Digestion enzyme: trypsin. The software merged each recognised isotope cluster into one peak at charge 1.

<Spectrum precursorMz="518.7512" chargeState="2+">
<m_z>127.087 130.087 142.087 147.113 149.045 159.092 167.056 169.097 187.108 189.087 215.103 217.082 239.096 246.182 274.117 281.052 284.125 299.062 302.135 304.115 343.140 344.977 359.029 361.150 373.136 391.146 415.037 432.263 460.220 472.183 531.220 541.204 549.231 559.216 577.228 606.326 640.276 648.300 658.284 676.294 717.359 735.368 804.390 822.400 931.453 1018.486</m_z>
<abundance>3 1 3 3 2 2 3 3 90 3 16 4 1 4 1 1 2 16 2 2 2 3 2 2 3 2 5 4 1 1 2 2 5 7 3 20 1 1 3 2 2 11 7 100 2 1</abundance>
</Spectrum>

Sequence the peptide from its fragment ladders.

The uncharged mass of the precursor at m/z 518.7512 (2+) is 1035.488 Da.

Beginning at water plus a proton (19.018), read the y ions from the C-terminus:
y1 147.113: +128.095 = K
y2 246.182: +99.069 = V
y3 432.263: +186.081 = W
y5 606.326: +174.063 = a mass that would fit S + S
y6 735.368: +129.042 = E
y7 822.400: +87.032 = S
Subtracting the last y ion from MH+: 214.10 = possibly D + V (order not shown)

Reading the b ions from the N-terminus, with a proton (1.007) as the start:
b2 215.103: +214.096 = possibly D + V (order not shown)
b3 302.135: +87.032 = S

These steps get as far as {214.096}SE{174.063}WVK, leaving the gaps open.

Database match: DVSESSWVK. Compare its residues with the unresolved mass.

DV accounts for the 214.096 gap (calc. 214.095).
SS accounts for the 174.063 gap (calc. 174.064).
Calculated mass 1035.487 Da; observed 1035.488 Da.

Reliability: high, 99%
Annotated peaks:
130.087 → y(1)-NH3
147.113 → y(1)
159.092 → Imm-W
187.108 → a(2)
189.087 → internal-SE-CO
215.103 → b(2)
217.082 → internal-SE
246.182 → y(2)
274.117 → internal-SW
284.125 → b(3)-H2O
302.135 → b(3)
304.115 → internal-SES
343.140 → internal-SSW-H2O
361.150 → internal-SSW
391.146 → internal-SESS
432.263 → y(3)
460.220 → internal-SSWV
606.326 → y(5)
717.359 → y(6)-H2O
735.368 → y(6)
804.390 → y(7)-H2O
822.400 → y(7)